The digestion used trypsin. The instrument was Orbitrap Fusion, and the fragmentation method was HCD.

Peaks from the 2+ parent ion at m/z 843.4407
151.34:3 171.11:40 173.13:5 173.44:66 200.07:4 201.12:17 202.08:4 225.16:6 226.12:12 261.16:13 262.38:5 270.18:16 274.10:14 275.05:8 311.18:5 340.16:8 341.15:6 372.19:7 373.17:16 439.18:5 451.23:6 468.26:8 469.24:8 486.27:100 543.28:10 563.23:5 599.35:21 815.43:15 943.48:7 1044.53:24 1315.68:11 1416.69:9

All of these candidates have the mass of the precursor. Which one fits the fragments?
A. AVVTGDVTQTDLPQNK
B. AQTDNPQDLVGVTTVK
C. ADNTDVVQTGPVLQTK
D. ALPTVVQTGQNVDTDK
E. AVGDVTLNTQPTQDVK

AVVTGDVTQTDLPQNK, labeled A. The matched b and y ions number 10 for A, 0 for B, 0 for C, 0 for D and 3 for E.

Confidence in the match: 99%
Marked peaks:
mz,ion
261.16,y2
486.27,y4
599.35,y5
815.43,y7
943.48,y8
1044.53,y9
1416.69,y13
171.11,b2
270.18,b3
543.28,b6
372.19,y3-NH3
468.26,y4-H2O
469.24,y4-NH3
173.13,internal VT-CO
201.12,internal VT
226.12,internal PQ
274.10,internal TGD
340.16,internal PQN
373.17,internal VTGD